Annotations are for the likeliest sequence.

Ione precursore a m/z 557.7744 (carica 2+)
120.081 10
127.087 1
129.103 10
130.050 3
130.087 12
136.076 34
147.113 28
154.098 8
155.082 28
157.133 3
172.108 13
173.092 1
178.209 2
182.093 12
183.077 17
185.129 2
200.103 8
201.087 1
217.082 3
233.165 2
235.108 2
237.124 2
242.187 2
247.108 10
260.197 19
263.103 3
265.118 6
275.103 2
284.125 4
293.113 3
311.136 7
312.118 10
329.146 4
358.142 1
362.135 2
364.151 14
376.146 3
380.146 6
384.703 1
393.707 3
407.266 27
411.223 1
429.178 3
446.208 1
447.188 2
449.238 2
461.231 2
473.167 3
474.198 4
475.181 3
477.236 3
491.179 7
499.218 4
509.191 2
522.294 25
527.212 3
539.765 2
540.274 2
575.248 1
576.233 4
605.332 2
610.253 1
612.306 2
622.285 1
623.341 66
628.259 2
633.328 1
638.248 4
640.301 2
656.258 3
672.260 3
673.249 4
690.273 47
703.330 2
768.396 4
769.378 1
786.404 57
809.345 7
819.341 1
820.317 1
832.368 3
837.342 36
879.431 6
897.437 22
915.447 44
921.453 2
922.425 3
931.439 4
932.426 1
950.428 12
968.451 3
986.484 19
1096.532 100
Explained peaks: 120.081: imm(F), 129.103: y1-H2O, 130.087: y1-NH3, 136.076: imm(Y), 147.113: y1, 172.108: a2, 173.092: AE-CO internal, 182.093: b2-H2O, 183.077: b2-NH3, 200.103: b2, 201.087: AE internal, 217.082: TD internal, 235.108: DF-CO internal, 237.124: YT-CO internal, 242.187: y2-H2O, 247.108: YT-H2O internal, 260.197: y2, 263.103: DF internal, 265.118: YT internal, 275.103: EY-H2O internal, 293.113: EY internal, 311.136: b3-H2O, 312.118: b3-NH3, 329.146: b3, 362.135: YTD-H2O internal, 364.151: AEY internal, 380.146: YTD internal, 384.703: y6-H2O^2+, 393.707: y6^2+, 407.266: y3, 474.198: b4-H2O, 475.181: b4-NH3, 477.236: TDFL internal, 509.191: EYTD internal, 522.294: y4, 527.212: YTDF internal, 575.248: b5-H2O, 576.233: b5-NH3, 605.332: y5-H2O, 623.341: y5, 690.273: b6-H2O, 768.396: y6-H2O, 769.378: y6-NH3, 786.404: y6, 837.342: b7-H2O, 897.437: y7-H2O, 915.447: y7, 950.428: b8-H2O, 986.484: y8
Suggested sequence: QAEYTDFLK
Certainty: very strong, 99%
Lower-ranked matches: nothing close
Modifications: none
Chemical formula: C51H75N11O17
Precursor mass error: +0.0 ppm
Bonds covered: 8 of 8
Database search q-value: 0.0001
Order taken from the database: none

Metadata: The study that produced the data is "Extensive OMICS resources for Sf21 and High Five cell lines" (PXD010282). Species listed for the study: Spodoptera frugiperda and Trichoplusia ni. Conditions of this sample: strain: High Five; material: cells; extract: tryptic peptides, high pH reversed-phase prefractionated; method: MaxQuant Andromeda peak list, HCD FTMS. Protease: trypsin. Multiply charged fragments may be listed at their singly charged m/z, since the data were charge-deconvoluted.